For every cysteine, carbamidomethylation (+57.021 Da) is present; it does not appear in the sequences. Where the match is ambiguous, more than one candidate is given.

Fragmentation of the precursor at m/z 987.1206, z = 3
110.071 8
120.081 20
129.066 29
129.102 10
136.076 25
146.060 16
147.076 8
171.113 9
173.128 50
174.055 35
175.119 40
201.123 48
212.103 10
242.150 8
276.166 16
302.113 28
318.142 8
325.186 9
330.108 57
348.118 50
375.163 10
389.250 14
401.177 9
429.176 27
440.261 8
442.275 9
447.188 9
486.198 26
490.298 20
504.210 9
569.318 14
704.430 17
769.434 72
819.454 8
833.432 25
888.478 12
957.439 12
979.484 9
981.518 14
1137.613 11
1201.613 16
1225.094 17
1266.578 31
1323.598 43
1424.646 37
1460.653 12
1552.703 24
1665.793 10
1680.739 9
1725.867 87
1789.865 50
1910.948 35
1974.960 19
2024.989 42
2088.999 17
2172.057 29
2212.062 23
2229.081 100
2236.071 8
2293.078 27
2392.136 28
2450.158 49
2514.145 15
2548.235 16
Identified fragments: 120.081 [imm F], 136.076 [imm Y], 175.119 [y1], 330.108 [b2-H2O], 348.118 [b2], 375.163 [internal W(+31.99)VG], 429.176 [b3-H2O], 442.275 [y4], 447.188 [b3], 486.198 [b4-H2O], 504.210 [b4], 769.434 [y7-CH4SO], 833.432 [y7], 981.518 [y9-CH4SO], 1137.613 [y10-CH4SO], 1201.613 [y10], 1725.867 [y15-CH4SO], 1789.865 [y15], 1910.948 [y17-CH4SO], 1974.960 [y17], 2024.989 [y18-CH4SO], 2088.999 [y18], 2172.057 [y19-CH4SO], 2229.081 [y20-CH4SO], 2236.071 [y19], 2293.078 [y20], 2392.136 [y21-CH4SO], 2548.235 [y23-CH4SO]
Proposed peptide: EW(+31.99)VGYGFNGQPNYVDRPDFPM(+15.99)PAVR
How sure: fairly confident, 85%
Modifications: dioxidation on W2 and oxidation on M21
Intensity explained: 56%
Backbone bonds with an ion: 12 of 24
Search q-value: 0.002
From protein: Cytochrome c oxidase subunit 4 (LOC118277424, A0A2H1W2G2)
Location: 37-61
Species: Spodoptera frugiperda
Residues the ladder does not order: E1-W2, G9-Q10, P11-D15, R16-D18, F19-M21, P22-V24

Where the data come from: The study's record names Spodoptera frugiperda and Trichoplusia ni. The sample: strain: Sf21; material: cells; extract: tryptic peptides, high pH reversed-phase prefractionated; method: MaxQuant Andromeda peak list, HCD FTMS. Enzyme used for proteolysis: trypsin. These are deconvoluted peaks, so an ion of higher charge, the precursor included, can appear at its 1+ m/z.